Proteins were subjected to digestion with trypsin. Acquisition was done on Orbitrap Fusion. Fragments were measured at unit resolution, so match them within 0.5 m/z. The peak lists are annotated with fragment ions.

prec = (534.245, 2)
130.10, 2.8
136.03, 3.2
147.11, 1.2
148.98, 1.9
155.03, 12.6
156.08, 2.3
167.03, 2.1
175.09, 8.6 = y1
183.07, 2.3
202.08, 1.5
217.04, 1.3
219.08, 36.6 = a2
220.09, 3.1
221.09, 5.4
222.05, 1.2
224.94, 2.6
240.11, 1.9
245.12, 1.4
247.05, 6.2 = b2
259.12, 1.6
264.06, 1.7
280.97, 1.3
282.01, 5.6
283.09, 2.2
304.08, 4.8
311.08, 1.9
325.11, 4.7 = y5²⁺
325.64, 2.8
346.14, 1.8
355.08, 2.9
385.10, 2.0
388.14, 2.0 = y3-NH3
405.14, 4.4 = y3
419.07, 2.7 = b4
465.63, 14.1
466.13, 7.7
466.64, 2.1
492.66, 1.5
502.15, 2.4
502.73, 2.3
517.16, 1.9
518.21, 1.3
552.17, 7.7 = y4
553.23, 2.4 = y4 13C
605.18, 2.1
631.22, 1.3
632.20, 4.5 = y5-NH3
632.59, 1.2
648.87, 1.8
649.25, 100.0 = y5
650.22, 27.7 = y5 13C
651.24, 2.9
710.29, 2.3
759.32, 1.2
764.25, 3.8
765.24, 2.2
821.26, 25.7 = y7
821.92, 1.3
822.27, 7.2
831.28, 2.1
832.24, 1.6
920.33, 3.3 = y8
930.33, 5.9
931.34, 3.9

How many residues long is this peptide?
9 residues long.

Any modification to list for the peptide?
Affirmative: oxidation on M1.

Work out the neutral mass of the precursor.
First m/z − 1.00728, then × 2: 1066.475 Da.

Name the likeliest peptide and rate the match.
M[+15.9949]VGDPFTER
Conf.: firm, 99%

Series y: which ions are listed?
y1, y3, y4, y5, y7 and y8.

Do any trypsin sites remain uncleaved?
None.